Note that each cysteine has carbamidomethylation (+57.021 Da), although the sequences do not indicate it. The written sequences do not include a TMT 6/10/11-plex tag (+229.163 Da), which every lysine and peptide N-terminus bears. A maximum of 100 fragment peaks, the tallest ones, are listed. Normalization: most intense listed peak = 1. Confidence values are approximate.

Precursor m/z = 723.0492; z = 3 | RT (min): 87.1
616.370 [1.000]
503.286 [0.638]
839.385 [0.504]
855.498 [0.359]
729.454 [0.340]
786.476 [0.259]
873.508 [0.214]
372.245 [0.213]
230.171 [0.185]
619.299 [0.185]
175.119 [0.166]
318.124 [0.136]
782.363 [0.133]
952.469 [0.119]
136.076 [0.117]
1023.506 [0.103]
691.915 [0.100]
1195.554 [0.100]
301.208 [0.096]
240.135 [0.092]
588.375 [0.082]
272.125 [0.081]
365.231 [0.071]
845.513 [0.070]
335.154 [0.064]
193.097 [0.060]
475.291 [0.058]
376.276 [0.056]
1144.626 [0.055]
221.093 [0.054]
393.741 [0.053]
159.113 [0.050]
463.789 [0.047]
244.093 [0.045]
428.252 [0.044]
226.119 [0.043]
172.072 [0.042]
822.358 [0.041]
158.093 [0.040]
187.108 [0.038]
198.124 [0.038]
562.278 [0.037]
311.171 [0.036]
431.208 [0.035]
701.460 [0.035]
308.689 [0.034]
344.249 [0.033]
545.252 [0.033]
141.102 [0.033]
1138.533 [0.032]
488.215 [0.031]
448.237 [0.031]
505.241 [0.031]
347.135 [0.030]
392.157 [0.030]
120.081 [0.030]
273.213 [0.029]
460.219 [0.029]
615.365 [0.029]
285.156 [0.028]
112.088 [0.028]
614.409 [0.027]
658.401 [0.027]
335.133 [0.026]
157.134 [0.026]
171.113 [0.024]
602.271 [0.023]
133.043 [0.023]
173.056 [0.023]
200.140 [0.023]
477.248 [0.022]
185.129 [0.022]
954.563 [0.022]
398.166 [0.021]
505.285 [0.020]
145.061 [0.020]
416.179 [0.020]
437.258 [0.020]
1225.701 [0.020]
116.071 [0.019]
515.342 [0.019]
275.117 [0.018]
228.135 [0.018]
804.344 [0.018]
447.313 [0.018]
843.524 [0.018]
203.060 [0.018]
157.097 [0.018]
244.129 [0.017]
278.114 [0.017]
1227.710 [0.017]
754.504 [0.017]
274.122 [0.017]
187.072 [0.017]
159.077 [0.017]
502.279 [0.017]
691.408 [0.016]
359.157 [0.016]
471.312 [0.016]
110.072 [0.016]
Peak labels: imm. R-NH3 112.088, imm. C(cam) 133.043, imm. Y 136.076, internal GS 145.061, internal VG 157.097, internal AL-CO 157.134, y1-NH3 158.093, internal DA-CO 159.077, internal SV-CO 159.113, internal LG 171.113, internal GN 172.072, internal GD 173.056, y1 175.119, internal AL 185.129, internal DA 187.072, internal SV 187.108, internal GY-CO 193.097, internal NI-CO 200.140, internal GY 221.093, internal GSV-H2O 226.119, internal NI 228.135, whole tag 230.171, internal GDA 244.093, internal GSV 244.129, internal VGD 272.125, a1 273.213, internal IC 274.122, internal GYG 278.114, internal GNI 285.156, b1 301.208, y2-NH3 318.124, internal YGN 335.133, y2 335.154, a2 344.249, internal SVGD 359.157, b2 372.245, internal GYGN 392.157, y3-NH3 431.208, y3 448.237, a3 475.291, b3 503.286, y4-NH3 545.252, y4 562.278, a4 588.375, y5-NH3 602.271, b4 616.370, y5 619.299, a5 701.460, b5 729.454, y6 782.363, b6 786.476, y7-NH3 822.358, y7 839.385, a7 845.513, b7-H2O 855.498, b7 873.508, y8 952.469, b8-H2O 954.563, y9 1023.506, y10 1138.533, b10 1144.626, y11 1195.554
Proposed peptide: AAMLLGSVGDALGYGNICR
Estimated confidence: almost certain
Lower-ranked matches: none close
Modified residues: only the fixed ones
Elemental formula: C90[13C]4H156N25[15N]O28S2
Theoretical neutral mass: 2166.1128 Da
Error: +6.0 ppm
Intensity explained: 84%
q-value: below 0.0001
Measured neutral mass: 2166.126 Da
Residues whose order the peaks leave open: none

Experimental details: The sample is from Mus musculus. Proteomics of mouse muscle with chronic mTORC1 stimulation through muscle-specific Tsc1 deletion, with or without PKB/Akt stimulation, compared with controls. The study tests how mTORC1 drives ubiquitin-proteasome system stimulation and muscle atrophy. Recorded for this sample: material: skeletal muscle. Enzyme used for proteolysis: trypsin. The peptides were measured on Q Exactive HF.